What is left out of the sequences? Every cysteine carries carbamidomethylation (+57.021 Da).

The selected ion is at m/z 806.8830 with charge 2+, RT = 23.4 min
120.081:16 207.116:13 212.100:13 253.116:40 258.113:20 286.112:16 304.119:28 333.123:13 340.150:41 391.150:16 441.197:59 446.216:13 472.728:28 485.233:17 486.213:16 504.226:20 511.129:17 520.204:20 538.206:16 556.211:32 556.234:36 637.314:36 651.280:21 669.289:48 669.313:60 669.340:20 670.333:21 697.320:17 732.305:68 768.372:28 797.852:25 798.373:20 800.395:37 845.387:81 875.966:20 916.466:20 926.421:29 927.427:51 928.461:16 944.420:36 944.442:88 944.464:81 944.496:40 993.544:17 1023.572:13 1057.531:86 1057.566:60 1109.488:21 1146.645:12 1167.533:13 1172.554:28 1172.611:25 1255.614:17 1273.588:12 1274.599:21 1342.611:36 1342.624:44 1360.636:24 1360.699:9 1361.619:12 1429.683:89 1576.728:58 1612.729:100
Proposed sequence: IM[Oxidation]GQGNDLVLDTSSF 99%
Modifications: oxidation on M2 | Calculated mass: 1611.7450 Da | Mass error: +4.0 ppm | Backbone bonds with an ion: 8 of 14 | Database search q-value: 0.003 | Specificity: one end was not made by the enzyme | Residues whose order the peaks leave open: I1-Q4, G5-D7, S14-F15
Peaks accounted for:
ion	m/z
Imm-F	120.08
y2	253.12
M[Oxidation]GQ internal	333.12
y3	340.15
y4	441.20
y5-H2O	538.21
y5	556.23
y6	669.31
b7	732.31
y7	768.37
precursor-NH3++	798.37
b8	845.39
b9-NH3	927.43
b9	944.44
b10	1057.53
y11	1167.53
b11	1172.55
b12-H2O	1255.61
b12	1273.59
b13-H2O	1342.62
b13	1360.64
b14-H2O	1429.68

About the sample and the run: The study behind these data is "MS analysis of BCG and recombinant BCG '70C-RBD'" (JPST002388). Conditions of this sample: organism: Mycobacterium bovis BCG; medium: Sauton medium; extract: SDS-PAGE gel band, in-gel trypsin digest. Digestion was done with trypsin. What were the spectra measured on? TripleTOF 5600.